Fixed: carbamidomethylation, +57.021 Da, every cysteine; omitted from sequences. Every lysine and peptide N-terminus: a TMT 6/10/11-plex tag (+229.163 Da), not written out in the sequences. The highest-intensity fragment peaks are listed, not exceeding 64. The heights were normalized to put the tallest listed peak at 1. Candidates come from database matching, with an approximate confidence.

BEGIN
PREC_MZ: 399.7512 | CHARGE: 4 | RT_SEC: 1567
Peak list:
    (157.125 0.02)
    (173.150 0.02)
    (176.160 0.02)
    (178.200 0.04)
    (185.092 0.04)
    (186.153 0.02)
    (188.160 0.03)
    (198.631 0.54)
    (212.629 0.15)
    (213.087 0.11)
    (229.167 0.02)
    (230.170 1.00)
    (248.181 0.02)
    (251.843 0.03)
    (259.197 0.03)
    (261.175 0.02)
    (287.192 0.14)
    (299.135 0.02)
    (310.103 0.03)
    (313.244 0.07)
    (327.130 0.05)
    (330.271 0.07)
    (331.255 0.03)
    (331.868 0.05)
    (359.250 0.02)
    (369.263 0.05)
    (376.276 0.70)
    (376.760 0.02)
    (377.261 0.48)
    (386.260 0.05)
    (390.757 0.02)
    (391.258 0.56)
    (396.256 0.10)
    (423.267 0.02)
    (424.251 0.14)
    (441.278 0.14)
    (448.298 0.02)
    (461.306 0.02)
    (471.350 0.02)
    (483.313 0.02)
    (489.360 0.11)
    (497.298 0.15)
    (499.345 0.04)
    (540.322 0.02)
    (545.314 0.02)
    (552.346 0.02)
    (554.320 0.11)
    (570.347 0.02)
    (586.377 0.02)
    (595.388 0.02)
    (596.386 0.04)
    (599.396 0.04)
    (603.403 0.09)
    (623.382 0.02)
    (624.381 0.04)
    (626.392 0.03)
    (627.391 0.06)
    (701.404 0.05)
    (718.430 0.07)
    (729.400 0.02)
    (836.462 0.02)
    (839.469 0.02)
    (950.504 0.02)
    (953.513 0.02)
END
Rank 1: GHKPDNIK - 99%
Formula: C63[13C]12H125N16[15N]3O18
Mass error: -0.4 ppm
Bond coverage: 7 of 7
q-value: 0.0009
Protein: Phosphatidylcholine translocator ABCB4 (Abcb4, P21440)
Position in protein: 381-388
Organism: Mus musculus
Precursor neutral mass: 1594.976 Da
Peak annotations: tag ion = 230.17; y1 = 376.28; b3++ = 391.26; b5++ = 497.30; b2++ = 212.63; b1 = 287.19; b2 = 424.25; internal PD = 213.09; y2 = 489.36; b6++ = 554.32; a2 = 396.26; y3 = 603.40; y4 = 718.43; internal PDN = 327.13; b5+++ = 331.87; y4-NH3 = 701.40; internal PD-CO = 185.09; a1 = 259.20; y3-NH3 = 586.38; y2-H2O = 471.35; y1-NH3 = 359.25; internal KPD = 570.35; b6-H2O++ = 545.31; b3+++ = 261.18

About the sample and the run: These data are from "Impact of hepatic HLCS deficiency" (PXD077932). The sample was obtained from Mus musculus. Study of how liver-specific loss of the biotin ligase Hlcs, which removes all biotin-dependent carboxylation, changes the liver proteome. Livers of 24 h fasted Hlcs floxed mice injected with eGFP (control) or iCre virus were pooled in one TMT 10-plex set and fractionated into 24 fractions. Sample details: run type: fraction series; material: liver; genotype: Hlcs floxed; time: 24 h fasted; tmt mix: eGFP-injected control and iCre-injected Hlcs liver knockout; fraction: 8. The digesting enzyme was trypsin. Fragment spectra were generated by HCD and measured on Orbitrap Fusion Lumos.